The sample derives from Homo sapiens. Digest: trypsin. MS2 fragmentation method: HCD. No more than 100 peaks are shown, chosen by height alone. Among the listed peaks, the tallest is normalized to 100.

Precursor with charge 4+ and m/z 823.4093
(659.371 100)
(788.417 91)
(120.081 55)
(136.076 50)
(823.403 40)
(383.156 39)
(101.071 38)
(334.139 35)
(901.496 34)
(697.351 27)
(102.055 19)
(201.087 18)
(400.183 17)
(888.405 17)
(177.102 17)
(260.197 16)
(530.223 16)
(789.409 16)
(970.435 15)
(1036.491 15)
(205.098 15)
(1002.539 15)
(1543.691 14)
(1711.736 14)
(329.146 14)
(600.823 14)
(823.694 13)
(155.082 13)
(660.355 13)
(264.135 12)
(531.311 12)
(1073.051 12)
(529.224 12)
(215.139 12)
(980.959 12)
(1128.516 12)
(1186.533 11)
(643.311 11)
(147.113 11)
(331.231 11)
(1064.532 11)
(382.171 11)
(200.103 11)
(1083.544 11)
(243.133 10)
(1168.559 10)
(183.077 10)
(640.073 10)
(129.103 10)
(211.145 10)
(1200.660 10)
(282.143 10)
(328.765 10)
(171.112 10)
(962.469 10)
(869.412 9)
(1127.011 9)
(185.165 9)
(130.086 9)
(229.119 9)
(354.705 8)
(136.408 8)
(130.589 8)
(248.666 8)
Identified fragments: 147.113 y1 +K, 260.197 y2 +I, 331.231 y3 +A, 531.311 y5 +EA, 659.371 y7 +GA, 788.417 y8 +E, 901.496 y9 +L, 1002.539 y10 +T, 1200.660 y12 +PT, 600.823 y12++, 1073.051 y20++, 200.103 b2 +QA, 329.146 b3 +E, 400.183 b4 +A, 888.405 b8, 129.103 y1-H2O, 130.086 y1-NH3, 1064.532 y20-NH3++, 183.077 b2-NH3, 382.171 b4-H2O, 383.156 b4-NH3, 530.223 b5-NH3, 643.311 b6-NH3, 1036.491 b18-H2O++, 1186.533 b21-NH3++, 101.071 a1, 201.087 AE internal, 215.139 TL internal, 243.133 LE internal, 102.055 imm(E), 120.081 imm(F), 136.076 imm(Y)
Putative peptide: QAEAFLNNQEYVLAHTEMPTTLEGAEAAIK at M+1
How sure: 90%
Competing matches: n/a
Modified residues: none
Elemental formula: C144H225N37O49S
Monoisotopic mass: 3288.5973 Da
Cleavages seen: 14 of 29
Order taken from the database: Q1-A2, F5-N8, Q9-E10, Y11-M18, P19-T20, G24-A25, E26-A27